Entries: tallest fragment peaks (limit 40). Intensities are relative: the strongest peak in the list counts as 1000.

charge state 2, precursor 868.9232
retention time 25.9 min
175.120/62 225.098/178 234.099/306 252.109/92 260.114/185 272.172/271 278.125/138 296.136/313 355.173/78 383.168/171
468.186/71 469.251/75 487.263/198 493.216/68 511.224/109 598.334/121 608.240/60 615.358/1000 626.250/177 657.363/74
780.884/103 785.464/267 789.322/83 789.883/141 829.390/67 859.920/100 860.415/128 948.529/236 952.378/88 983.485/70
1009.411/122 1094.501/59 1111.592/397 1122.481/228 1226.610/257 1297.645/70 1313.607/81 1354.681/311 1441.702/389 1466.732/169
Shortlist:
1. GTHSGADYYGIPASGRK | high, 99%
Molecular formula: C75H113N23O25; Calculated mass: 1735.8278 Da; Error: +2.3 ppm; Share of listed intensity explained: 76%; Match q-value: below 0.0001
Peak assignments:
175.120/62[?] 225.098/178[internal HS] 234.099/306[?] 252.109/92[?] 260.114/185[?] 272.172/271[?] 278.125/138[b3-H2O] 296.136/313[b3] 355.173/78[a4] 383.168/171[b4]
468.186/71[?] 469.251/75[internal PASGR] 487.263/198[?] 493.216/68[b6-H2O] 511.224/109[b6] 598.334/121[y6-NH3] 608.240/60[b7-H2O] 615.358/1000[y6] 626.250/177[b7] 657.363/74[?]
780.884/103[y15-H2O²⁺] 785.464/267[y8] 789.322/83[b8] 789.883/141[y15²⁺] 829.390/67[?] 859.920/100[parent-H2O²⁺] 860.415/128[parent-NH3²⁺] 948.529/236[y9] 952.378/88[b9] 983.485/70[?]
1009.411/122[b10] 1094.501/59[?] 1111.592/397[y10] 1122.481/228[b11] 1226.610/257[y11] 1297.645/70[y12] 1313.607/81[?] 1354.681/311[y13] 1441.702/389[y14] 1466.732/169[?]

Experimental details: The sample derives from Streptomyces peucetius subsp. caesius. enzyme=trypsin. Spectra were recorded on Q Exactive HF using HCD fragmentation.